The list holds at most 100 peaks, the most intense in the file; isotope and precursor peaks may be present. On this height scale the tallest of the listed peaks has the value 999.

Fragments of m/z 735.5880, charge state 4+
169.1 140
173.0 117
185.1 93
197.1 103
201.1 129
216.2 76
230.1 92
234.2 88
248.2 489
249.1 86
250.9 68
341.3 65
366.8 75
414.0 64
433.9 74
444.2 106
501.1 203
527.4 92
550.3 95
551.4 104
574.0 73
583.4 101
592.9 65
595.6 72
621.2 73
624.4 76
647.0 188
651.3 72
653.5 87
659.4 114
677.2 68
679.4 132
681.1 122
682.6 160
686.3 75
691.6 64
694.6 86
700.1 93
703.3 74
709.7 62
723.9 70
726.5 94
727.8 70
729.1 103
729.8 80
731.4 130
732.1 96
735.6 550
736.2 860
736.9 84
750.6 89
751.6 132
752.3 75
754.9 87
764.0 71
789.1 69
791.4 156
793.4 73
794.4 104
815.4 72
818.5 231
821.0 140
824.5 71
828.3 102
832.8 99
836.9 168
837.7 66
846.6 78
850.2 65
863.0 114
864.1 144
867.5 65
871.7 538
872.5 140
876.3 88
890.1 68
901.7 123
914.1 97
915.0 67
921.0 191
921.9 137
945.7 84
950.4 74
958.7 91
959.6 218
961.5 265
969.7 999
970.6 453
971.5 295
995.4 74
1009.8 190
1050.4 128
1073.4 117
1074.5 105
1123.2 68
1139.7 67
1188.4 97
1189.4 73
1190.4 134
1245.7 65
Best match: AENK(+8)VENETDEGDK(+8)AQDGENEK(+8)NSEK(+8) (prob. 99%)
Modifications: a heavy SILAC label on K4, a heavy SILAC label on K14, a heavy SILAC label on K22 and a heavy SILAC label on K26 | Monoisotopic mass: 2938.3218 Da | Precursor mass error: +0.4 ppm | Intensity explained: 8% | Protein match: SWI/SNF complex subunit SMARCC1 (SMARCC1, Q92922)
Assigned peaks: 621.2 y(5); 864.1 y(7); 1050.4 y(9); 647.0 y(11)^2+; 682.6 y(12)^2+; 750.6 y(13)^2+; 836.9 y(15)^2+; 958.7 y(17)^2+; 433.9 b(4)-NH3

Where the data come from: This sample is of Homo sapiens origin. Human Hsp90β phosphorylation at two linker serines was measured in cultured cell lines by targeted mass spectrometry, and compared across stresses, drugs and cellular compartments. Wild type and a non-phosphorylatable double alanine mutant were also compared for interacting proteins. The spectra were recorded on Orbitrap Fusion. MS2 resolution: low (0.5 m/z tolerance).